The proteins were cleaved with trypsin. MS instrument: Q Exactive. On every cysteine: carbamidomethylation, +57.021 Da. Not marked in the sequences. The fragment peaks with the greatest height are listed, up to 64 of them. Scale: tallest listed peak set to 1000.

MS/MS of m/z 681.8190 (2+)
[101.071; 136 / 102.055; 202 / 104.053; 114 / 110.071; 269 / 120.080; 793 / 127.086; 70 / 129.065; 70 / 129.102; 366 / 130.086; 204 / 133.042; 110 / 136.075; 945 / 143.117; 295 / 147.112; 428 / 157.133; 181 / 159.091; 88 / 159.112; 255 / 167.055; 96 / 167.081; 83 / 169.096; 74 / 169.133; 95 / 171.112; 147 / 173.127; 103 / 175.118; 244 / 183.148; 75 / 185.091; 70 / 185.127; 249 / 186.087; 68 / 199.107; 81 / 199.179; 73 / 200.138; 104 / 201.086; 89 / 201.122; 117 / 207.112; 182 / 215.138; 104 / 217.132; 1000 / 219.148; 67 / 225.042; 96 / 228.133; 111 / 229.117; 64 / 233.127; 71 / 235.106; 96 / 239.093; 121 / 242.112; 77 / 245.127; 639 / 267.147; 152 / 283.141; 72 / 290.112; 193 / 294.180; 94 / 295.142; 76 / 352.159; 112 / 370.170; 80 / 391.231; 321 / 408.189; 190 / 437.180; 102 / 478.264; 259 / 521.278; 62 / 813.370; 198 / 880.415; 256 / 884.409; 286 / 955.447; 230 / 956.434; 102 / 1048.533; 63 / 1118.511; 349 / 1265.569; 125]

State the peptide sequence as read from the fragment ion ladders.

Precursor (2+) at m/z 681.8190: neutral mass 1361.623 Da.

y series, read from the C-terminus, starting from water plus a proton (19.018):
y1 147.112: +128.094 = K
y2 294.180: +147.068 = F
y3 391.231: +97.051 = P
y4 478.264: +87.033 = S
y(n) 813.370: +335.106 = a gap (residues unknown)
y(n) 884.409: +71.039 = A
y(n) 955.447: +71.038 = A
y(n) 1118.511: +163.064 = Y
y(n) 1265.569: +147.058 = F
Interval from the last y ion to the full peptide (MH+): 97.06 = P

Beginning at a proton (1.007), read the b ions from the N-terminus:
b2 245.127: +244.120 = a gap that may be F + P, or L/I + M (this step gives no order)
b3 408.189: +163.062 = Y

The steps fix PFYAA[335.106]SPFK, where a mass stands for residues that they leave open.

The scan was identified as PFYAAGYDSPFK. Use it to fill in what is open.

The gap of 335.106 is GYD, calculated 335.112.
The whole peptide comes to 1361.629 Da, against 1361.623 measured.

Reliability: very strong, 99%
Labelled peaks:
ion	m/z
AG-CO internal	101.071
imm(F)	120.080
AG internal	129.065
y1-H2O	129.102
y1-NH3	130.086
imm(Y)	136.075
y1	147.112
SP-H2O internal	167.081
SP internal	185.091
YA-CO internal	207.112
a2	217.132
YA internal	235.106
b2	245.127
y2	294.180
y6-NH3++	370.170
y3	391.231
b3	408.189
y4	478.264
y7	813.370
y8	884.409
y9	955.447
y10	1118.511
y11	1265.569